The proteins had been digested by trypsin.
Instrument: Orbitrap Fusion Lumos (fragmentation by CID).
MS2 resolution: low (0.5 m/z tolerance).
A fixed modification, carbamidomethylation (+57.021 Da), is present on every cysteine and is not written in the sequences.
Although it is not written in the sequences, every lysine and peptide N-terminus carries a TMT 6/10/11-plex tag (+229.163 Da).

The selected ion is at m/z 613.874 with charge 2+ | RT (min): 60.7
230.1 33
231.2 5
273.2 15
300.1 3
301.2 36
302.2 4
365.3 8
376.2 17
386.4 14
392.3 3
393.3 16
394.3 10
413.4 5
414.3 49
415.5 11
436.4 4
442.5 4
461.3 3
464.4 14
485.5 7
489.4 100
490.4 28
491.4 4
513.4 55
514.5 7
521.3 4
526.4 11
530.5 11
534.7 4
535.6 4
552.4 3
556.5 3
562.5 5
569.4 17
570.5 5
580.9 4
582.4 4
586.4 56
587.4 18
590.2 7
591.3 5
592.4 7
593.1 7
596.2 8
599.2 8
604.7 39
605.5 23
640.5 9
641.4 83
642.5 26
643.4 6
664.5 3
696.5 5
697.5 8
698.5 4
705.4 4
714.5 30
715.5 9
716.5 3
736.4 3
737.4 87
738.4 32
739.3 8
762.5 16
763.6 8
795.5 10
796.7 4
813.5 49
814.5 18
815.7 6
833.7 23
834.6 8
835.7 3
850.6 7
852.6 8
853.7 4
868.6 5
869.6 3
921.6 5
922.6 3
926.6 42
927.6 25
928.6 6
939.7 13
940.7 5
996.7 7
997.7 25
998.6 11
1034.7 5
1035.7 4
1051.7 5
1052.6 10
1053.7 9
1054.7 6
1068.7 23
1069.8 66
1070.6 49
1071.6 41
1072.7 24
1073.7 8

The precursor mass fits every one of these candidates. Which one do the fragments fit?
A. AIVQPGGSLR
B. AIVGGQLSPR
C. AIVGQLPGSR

Best fit: A
Number of matched b and y ions: 14 for A, 9 for B and 9 for C.

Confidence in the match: 0.99
Annotated peaks:
489.4 y5
586.4 y6
714.5 y7
813.5 y8
926.6 y9
301.2 b1
414.3 b2
513.4 b3
641.4 b4
795.5 b6
852.6 b7
939.7 b8
1052.6 b9
569.4 y6-NH3
696.5 y7-H2O
921.6 b8-H2O
1034.7 b9-H2O
273.2 a1
386.4 a2
604.7 p-H2O²⁺
415.5 b2 13C
490.4 y5 13C
514.5 b3 13C
570.5 y6-NH3 13C
587.4 y6 13C
642.5 b4 13C
715.5 y7 13C
796.7 b6 13C
814.5 y8 13C
853.7 b7 13C
927.6 y9 13C
940.7 b8 13C
1053.7 b9 13C